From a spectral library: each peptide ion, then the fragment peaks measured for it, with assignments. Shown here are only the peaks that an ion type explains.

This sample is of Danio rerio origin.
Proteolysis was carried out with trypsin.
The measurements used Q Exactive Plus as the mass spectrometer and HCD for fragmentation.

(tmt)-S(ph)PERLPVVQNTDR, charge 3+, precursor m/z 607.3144
	102.0551 -> 145 imm E
	112.0870 -> 173 imm R-NH3
	158.0922 -> 108 y(1)-NH3
	175.1186 -> 1000 y(1)
	230.1698 -> 425 cleaved tag
	341.1971 -> 78 b(4)-H3PO4 2+
	390.1846 -> 238 b(4) 2+
	391.1950 -> 417 y(3)
	397.1681 -> 191 b(1)
	446.7284 -> 79 b(5) 2+
	574.6539 -> 553 prec-H3PO4 3+
	601.3120 -> 78 prec-H2O 3+
	712.3845 -> 387 y(12) 2+
	732.3641 -> 75 y(6)
	928.4820 -> 234 y(8)
	1041.5653 -> 92 y(9)
P(correct): 99%

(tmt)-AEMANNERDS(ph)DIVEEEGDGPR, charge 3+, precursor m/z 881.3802
	175.1182 -> 69 y(1)
	230.1692 -> 71 cleaved tag
	255.1439 -> 32 y(2)-NH3
	272.1708 -> 31 y(2)
	273.2110 -> 17 a(1)
	301.2060 -> 39 b(1)
	312.1652 -> 42 y(3)-NH3
	329.1915 -> 608 y(3)
	430.2481 -> 49 b(2)
	501.2389 -> 74 y(5)
	561.2882 -> 29 b(3)
	573.2789 -> 42 b(8) 2+
	630.2815 -> 52 y(6)
	630.7925 -> 137 b(9) 2+
	632.3311 -> 25 b(4)
	665.3026 -> 114 b(10)-H3PO4 2+
	722.8159 -> 192 b(11)-H3PO4 2+
	746.3670 -> 24 b(5)
	759.3222 -> 44 y(7)
	771.8045 -> 87 b(11) 2+
	778.3492 -> 18 y(14)-H3PO4 2+
	779.3569 -> 32 b(12)-H3PO4 2+
	828.3422 -> 41 b(12) 2+
	848.7166 -> 1000 prec-H3PO4 3+
	860.4094 -> 25 b(6)
	875.3705 -> 57 prec-H2O 3+
	877.8850 -> 21 b(13) 2+
	888.3650 -> 45 y(8)
	893.4136 -> 31 b(14)-H3PO4 2+
	942.4027 -> 21 b(14) 2+
	957.9348 -> 30 b(15)-H3PO4 2+
	987.4318 -> 74 y(9)
	989.4487 -> 41 b(7)
	1006.9256 -> 15 b(15) 2+
	1022.4517 -> 38 b(16)-H3PO4 2+
	1071.4463 -> 15 b(16) 2+
	1100.5188 -> 114 y(10)
	1108.4785 -> 202 b(18)-H3PO4 2+
	1136.9851 -> 19 b(19)-H3PO4 2+
	1157.4689 -> 57 b(18) 2+
	1215.5455 -> 49 y(11)
	1284.5607 -> 24 y(12)-H3PO4
P(correct): 99%

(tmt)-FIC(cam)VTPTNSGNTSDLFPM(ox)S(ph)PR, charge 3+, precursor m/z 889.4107
	120.0802 -> 470 imm F
	171.1118 -> 91 int TP-CO
	175.1179 -> 82 y(1)
	181.0960 -> 65 int TP-H2O
	199.1066 -> 80 int TP
	202.0809 -> 61 int NS
	216.0966 -> 103 int TN
	230.1689 -> 230 cleaved tag
	272.1700 -> 622 y(2)
	273.1175 -> 42 int GNT
	286.1016 -> 44 int TSD-H2O
	295.1384 -> 82 int PTN-H2O
	304.1125 -> 42 int TSD
	313.1486 -> 92 int PTN
	341.1919 -> 64 y(3)-H3PO4
	349.2415 -> 38 a(1)
	377.2363 -> 141 b(1)
	400.1801 -> 61 int PTNS
	439.1663 -> 63 y(3)
	490.3195 -> 244 b(2)
	571.2431 -> 63 int PTNSGN
	585.2777 -> 375 y(5)-H3PO4
	586.2042 -> 42 y(4)
	619.2558 -> 151 y(5)-CH4SO
	622.3560 -> 42 a(3)
	650.3489 -> 317 b(3)
	683.2537 -> 556 y(5)
	721.4216 -> 94 a(4)
	732.3453 -> 124 y(6)-H3PO4
	749.4167 -> 441 b(4)
	822.4694 -> 63 a(5)
	830.3206 -> 121 y(6)
	832.4521 -> 93 b(5)-H2O
	845.4360 -> 39 y(7)-H3PO4
	850.4636 -> 1000 b(5)
	943.4026 -> 49 y(7)
	1047.4850 -> 62 y(9)-H3PO4
	1058.4318 -> 44 y(8)
	1145.4647 -> 55 y(9)
	1162.6060 -> 88 b(8)
	1249.6377 -> 52 b(9)
P(correct): 99%